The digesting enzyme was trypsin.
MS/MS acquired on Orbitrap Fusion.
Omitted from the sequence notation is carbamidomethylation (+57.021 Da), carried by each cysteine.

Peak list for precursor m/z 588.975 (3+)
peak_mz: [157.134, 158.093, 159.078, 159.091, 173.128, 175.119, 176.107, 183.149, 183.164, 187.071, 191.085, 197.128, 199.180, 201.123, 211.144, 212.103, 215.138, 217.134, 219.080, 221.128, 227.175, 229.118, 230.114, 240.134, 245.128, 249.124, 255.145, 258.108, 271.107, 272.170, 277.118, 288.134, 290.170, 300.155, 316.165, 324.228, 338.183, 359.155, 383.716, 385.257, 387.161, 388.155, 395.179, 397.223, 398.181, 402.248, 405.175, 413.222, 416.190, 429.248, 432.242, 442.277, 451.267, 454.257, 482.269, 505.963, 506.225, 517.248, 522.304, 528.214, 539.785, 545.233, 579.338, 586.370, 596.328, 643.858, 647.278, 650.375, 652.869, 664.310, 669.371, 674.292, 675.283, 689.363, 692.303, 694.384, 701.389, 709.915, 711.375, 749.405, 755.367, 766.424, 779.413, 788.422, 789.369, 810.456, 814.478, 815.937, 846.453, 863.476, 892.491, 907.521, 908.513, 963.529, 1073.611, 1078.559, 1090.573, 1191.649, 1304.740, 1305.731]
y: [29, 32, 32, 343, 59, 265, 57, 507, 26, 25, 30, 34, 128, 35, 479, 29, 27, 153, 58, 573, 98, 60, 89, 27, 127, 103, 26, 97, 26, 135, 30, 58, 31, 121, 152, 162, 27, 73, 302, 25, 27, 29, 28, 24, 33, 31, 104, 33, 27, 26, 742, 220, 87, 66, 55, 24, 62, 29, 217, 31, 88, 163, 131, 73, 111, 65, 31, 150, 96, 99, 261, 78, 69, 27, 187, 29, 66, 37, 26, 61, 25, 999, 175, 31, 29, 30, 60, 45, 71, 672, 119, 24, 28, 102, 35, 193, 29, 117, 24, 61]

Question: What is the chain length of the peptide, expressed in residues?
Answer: Its length is 14 residues.

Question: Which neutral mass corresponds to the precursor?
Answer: 1763.903 Da. Working: subtract the proton mass 1.00728 from the m/z, then multiply by 3.

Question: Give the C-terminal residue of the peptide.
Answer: Arginine [R].

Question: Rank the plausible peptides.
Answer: WTQEFPLPPFALYR (firm, 99%)

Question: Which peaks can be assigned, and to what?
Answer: {"175.119": "y1", "338.183": "y2", "451.267": "y3", "522.304": "y4", "669.371": "y5", "766.424": "y6", "383.716": "y6^2", "863.476": "y7", "432.242": "y7^2", "1073.611": "y9", "288.134": "b2", "416.190": "b3", "545.233": "b4", "692.303": "b5", "158.093": "y1-NH3", "846.453": "y7-NH3", "398.181": "b3-H2O", "528.214": "b4-NH3", "674.292": "b5-H2O", "675.283": "b5-NH3", "664.310": "a5", "183.149": "internal PL-CO", "211.144": "internal PL", "212.103": "internal TQ-H2O", "217.134": "internal FP-CO", "230.114": "internal TQ", "245.128": "internal FP", "258.108": "internal QE", "277.118": "internal EF", "316.165": "internal PFA", "359.155": "internal TQE", "405.175": "internal QEF", "429.248": "internal PFAL", "506.225": "internal TQEF", "689.363": "internal PPFALY", "159.091": "W immonium"}
Probable co-eluting peptide: TFPLLLDALEAHGLPR (3+), giving b2 249.124, y2 272.170, y3 385.257, y4 442.277, y5 579.338, y6 650.375, y7 779.413, y9 963.529, y10 1078.559, y11 1191.649